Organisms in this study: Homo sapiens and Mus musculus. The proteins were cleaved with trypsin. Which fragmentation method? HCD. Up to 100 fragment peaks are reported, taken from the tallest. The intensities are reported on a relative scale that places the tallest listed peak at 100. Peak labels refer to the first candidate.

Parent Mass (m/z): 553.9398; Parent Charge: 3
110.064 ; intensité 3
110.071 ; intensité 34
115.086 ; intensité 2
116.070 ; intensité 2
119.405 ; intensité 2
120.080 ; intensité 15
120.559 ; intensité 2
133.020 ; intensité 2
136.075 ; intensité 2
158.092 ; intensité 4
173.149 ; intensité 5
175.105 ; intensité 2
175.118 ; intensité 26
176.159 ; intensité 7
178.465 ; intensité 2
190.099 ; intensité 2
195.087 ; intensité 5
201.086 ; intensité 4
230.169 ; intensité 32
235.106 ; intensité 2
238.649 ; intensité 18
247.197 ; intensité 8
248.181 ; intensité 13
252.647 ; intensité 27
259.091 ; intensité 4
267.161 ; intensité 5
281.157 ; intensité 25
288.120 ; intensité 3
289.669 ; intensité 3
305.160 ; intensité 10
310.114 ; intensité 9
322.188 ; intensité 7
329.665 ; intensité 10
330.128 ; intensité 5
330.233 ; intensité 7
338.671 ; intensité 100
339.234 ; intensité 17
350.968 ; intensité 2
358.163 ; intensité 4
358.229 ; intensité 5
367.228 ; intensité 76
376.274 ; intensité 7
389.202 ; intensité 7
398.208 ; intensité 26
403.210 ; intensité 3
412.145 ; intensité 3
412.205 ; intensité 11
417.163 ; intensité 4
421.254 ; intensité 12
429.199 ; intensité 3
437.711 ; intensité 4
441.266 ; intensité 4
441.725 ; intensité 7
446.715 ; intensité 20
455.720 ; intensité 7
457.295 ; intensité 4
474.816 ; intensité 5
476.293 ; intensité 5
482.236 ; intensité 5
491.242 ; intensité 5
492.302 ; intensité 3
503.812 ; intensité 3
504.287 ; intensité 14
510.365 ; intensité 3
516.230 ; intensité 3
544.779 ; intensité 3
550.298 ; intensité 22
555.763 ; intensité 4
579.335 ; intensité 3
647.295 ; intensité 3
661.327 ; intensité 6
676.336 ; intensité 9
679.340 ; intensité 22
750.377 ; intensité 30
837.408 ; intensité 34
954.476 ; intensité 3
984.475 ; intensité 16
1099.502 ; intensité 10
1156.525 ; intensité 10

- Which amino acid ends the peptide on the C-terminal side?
  Arginine [R].

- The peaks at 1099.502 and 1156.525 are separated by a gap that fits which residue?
  The two peaks differ by 57.023; this matches glycine (G), residue mass 57.021.

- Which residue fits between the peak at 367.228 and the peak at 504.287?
  Spacing 137.059 -> histidine (H), residue mass 137.059.

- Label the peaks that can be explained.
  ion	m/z
y1 +R	175.118
y2 +F	322.188
y3 +V	421.254
y4 +E	550.298
y5 +E	679.340
y6 +A	750.377
y7 +S	837.408
y8 +F	984.475
y9 +D	1099.502
y10 +G	1156.525
y11(2+) +H	647.295
b1 +[+229.1629]-H	367.228
b2 +H	504.287
b2(2+)	252.647
b3(2+) +G	281.157
b4 +D	676.336
b4(2+)	338.671
b5(2+) +F	412.205
b6(2+) +S	455.720
b7(2+) +A	491.242
b8(2+) +E	555.763
y1-NH3	158.092
y2-NH3	305.160
y5-H2O	661.327
b4-H2O(2+)	329.665
b6-H2O(2+)	446.715
b7-H2O(2+)	482.236
a1	339.234
a2	476.293
HG internal	195.087
AE internal	201.086
FS internal	235.106
EE internal	259.091
SAE internal	288.120
HGD internal	310.114
AEE internal	330.128
SAEE internal	417.163
AEEV internal	429.199
imm. H	110.071
imm. F	120.080
intact tag	230.169

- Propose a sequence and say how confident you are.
  [+229.1629]-HHGDFSAEEVFR - confident